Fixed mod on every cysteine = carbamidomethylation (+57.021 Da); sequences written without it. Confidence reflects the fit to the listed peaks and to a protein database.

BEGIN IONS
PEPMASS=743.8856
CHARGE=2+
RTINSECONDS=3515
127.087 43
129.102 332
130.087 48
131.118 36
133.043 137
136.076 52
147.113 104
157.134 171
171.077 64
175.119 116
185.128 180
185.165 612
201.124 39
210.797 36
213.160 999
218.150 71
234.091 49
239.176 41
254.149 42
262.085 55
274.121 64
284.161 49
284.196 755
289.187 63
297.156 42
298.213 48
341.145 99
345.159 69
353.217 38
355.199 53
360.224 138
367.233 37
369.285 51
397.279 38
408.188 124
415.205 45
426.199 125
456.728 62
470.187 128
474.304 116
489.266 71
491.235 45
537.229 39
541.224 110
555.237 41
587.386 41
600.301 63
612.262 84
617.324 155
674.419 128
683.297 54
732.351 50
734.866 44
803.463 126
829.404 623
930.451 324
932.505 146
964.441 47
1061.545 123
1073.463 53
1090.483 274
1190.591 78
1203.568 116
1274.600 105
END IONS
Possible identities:
1) VLALCTPDQEAAAK | 99%
Theoretical neutral mass: 1485.7497 Da; Precursor mass error: +4.6 ppm; Intensity explained: 77%; Bonds covered: 12 of 13; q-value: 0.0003; Observed mass: 1485.757 Da; Residues the ladder does not order: V1-L2
Labelled peaks: 147.113 = y1 +K; 218.150 = y2 +A; 289.187 = y3 +A; 360.224 = y4 +A; 489.266 = y5 +E; 617.324 = y6 +Q; 732.351 = y7 +D; 829.404 = y8 +P; 415.205 = y8(2+); 930.451 = y9 +T; 1090.483 = y10 +C; 1203.568 = y11 +L; 1274.600 = y12 +A; 213.160 = b2 +VL; 284.196 = b3 +A; 397.279 = b4 +L; 129.102 = y1-18; 130.087 = y1-17; 201.124 = y2-17; 600.301 = y6-17; 456.728 = y9-18(2+); 1073.463 = y10-17; 537.229 = y10-17(2+); 185.165 = a2; 369.285 = a4; 157.134 = LA-28 internal; 185.128 = LA internal; 234.091 = CT-28 internal; 262.085 = CT internal; 274.121 = LC internal; 298.213 = LAL internal; 341.145 = PDQ internal; 345.159 = ALC internal; 470.187 = PDQE internal; 541.224 = PDQEA internal; 612.262 = PDQEAA internal; 133.043 = imm. C(cam)

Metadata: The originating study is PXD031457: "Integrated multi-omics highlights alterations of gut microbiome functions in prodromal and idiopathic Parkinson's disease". Sample conditions: organism: human gut metagenome; material: feces. The proteins had been digested by trypsin. Instrument | Q Exactive HF.